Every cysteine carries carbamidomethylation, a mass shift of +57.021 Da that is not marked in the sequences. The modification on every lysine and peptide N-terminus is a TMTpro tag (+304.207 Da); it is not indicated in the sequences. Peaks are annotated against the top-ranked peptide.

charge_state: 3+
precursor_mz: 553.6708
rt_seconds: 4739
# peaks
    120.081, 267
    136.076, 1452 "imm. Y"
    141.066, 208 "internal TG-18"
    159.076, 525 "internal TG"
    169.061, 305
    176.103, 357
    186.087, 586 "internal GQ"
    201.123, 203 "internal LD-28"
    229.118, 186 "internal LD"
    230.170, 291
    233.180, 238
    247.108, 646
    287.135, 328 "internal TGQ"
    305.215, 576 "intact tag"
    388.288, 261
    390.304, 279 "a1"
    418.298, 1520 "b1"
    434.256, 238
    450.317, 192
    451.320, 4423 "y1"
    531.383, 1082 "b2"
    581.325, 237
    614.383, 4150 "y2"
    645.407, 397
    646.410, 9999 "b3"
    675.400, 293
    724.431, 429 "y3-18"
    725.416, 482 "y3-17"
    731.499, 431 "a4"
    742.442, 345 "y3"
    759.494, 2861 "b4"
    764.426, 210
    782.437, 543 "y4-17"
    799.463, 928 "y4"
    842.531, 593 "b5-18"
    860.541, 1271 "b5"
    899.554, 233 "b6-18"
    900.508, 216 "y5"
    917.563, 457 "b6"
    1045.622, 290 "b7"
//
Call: LLDITGQYK - high, 99%
PTMs: only the fixed ones | Formula: C64[13C]14H129N13[15N]4O21 | Calculated monoisotopic mass: 1657.9900 Da | Intensity explained: 90% | Bonds covered: 8 of 8 | Protein's organism: Rattus norvegicus | Observed mass: 1657.991 Da | Order not fixed by the main ion series: none

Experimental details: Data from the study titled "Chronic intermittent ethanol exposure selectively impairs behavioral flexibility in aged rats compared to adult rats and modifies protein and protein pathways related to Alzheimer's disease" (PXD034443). This sample is of Rattus norvegicus origin. The sample was digested using trypsin. MS used: Q Exactive HF.